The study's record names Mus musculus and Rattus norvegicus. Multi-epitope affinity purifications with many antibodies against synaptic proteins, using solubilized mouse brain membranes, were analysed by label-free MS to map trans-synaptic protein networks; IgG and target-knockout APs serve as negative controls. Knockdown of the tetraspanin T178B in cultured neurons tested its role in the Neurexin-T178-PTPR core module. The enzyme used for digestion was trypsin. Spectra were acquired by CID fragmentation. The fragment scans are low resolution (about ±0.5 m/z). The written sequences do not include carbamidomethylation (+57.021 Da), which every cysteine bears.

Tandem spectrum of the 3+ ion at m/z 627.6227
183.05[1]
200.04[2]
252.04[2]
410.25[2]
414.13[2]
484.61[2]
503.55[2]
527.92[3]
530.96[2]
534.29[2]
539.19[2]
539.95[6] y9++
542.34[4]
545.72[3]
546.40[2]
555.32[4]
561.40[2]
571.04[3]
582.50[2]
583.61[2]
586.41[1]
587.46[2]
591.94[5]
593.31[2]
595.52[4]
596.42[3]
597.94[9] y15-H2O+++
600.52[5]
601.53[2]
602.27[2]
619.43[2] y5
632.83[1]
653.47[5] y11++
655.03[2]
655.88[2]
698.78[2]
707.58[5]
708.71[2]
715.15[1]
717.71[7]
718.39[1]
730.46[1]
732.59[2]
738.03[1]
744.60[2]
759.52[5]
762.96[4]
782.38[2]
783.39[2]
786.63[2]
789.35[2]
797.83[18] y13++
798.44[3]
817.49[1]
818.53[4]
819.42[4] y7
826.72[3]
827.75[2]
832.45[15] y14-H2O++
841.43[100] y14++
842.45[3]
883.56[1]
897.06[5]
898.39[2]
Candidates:
* AQSCENLCVSLNDSKR [99%]
Modifications: only the fixed ones; Formula: C73H125N25O29S2; Mass error: -2.9 ppm; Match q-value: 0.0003; Order not shown by the fragments: A1-Q2, C4-E5, N6-L7, C8-V9, S10-L11, N12-R16